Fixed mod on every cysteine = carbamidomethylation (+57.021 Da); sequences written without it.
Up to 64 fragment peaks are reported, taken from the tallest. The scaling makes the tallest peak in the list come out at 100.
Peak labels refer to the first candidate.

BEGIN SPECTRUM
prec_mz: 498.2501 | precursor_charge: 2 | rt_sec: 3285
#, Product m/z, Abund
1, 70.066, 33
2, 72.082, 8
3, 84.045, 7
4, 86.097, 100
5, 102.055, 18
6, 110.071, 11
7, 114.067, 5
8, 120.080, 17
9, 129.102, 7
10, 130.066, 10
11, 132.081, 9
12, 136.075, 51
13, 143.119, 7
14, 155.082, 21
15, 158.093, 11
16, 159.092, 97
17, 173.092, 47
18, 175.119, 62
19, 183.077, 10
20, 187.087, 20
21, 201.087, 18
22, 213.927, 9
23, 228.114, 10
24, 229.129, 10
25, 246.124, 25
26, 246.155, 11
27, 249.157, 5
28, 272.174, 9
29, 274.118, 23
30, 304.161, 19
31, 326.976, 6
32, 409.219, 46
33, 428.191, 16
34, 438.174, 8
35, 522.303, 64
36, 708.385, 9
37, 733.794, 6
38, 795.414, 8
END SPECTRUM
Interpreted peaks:
- 175.12: y1
- 246.16: y2
- 409.22: y3
- 522.30: y4
- 708.39: y5
- 795.41: y6
- 201.09: b2
- 158.09: y1-17
- 229.13: y2-17
- 183.08: b2-18
- 102.06: a1
- 173.09: a2
- 246.12: SW-28 internal
- 274.12: SW internal
- 84.05: imm. E-18
- 86.10: imm. L/I
- 136.08: imm. Y
- 159.09: imm. W
Peptide: EASWLYAR
Conf.: 99%
Alternatives: none found
Mods: none | Formula: C46H66N12O13 | Theoretical neutral mass: 994.4872 Da | Error: -1.6 ppm | Explained intensity: 72% | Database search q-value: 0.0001 | Observed mass: 994.486 Da | Order not fixed by the main ion series: E1-A2

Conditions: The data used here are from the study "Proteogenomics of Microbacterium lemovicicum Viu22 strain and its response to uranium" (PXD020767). Taxon: Microbacterium sp. LEw-1055. Proteins were proteolysed with trypsin. Instrument used: Q Exactive HF.